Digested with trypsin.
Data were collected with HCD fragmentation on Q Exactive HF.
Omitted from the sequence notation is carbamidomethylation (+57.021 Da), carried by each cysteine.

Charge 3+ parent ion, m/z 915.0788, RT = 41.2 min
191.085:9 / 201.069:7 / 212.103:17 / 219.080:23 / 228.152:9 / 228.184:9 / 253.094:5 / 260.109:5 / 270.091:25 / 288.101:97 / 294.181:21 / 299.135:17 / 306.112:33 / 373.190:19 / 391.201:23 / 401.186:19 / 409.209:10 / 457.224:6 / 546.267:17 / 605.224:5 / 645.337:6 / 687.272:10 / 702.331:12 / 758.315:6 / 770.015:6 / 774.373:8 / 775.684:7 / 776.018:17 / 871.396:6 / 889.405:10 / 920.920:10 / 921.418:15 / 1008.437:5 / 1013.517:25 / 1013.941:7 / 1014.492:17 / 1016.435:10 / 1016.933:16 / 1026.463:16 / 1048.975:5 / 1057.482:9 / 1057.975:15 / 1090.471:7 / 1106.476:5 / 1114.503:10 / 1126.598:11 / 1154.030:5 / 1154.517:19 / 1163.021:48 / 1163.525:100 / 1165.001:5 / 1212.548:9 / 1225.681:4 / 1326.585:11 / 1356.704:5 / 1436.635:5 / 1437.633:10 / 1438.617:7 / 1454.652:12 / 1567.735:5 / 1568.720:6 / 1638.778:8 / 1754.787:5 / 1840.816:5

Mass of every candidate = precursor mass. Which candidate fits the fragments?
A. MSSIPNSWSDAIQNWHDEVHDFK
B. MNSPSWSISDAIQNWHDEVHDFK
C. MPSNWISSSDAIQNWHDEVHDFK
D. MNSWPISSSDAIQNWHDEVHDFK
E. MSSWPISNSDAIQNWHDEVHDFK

A, that is, MSSIPNSWSDAIQNWHDEVHDFK.

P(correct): 99%
Assignments:
- 191.09: a2
- 201.07: b2-H2O
- 212.10: PN internal
- 219.08: b2
- 253.09: HD internal
- 288.10: b3-H2O
- 294.18: y2
- 299.14: PNS internal
- 306.11: b3
- 391.20: y3-H2O
- 401.19: b4-H2O
- 409.21: y3
- 546.27: y4
- 645.34: y5
- 687.27: PNSWSD internal
- 774.37: y6
- 871.40: y7-H2O
- 889.41: y7
- 920.92: y15++
- 921.42: y15++ 13C
- 1013.94: y16++
- 1026.46: y8
- 1048.98: y17-NH3++
- 1057.48: y17++
- 1057.98: y17++ 13C
- 1090.47: b19-H2O++
- 1114.50: y18++
- 1154.03: y19-H2O++
- 1154.52: y19-NH3++
- 1163.02: y19++
- 1163.53: y19++ 13C
- 1212.55: y9
- 1326.59: y10
- 1436.64: y11-H2O
- 1437.63: y11-NH3
- 1454.65: y11
- 1567.74: y12
- 1638.78: y13
- 1840.82: y15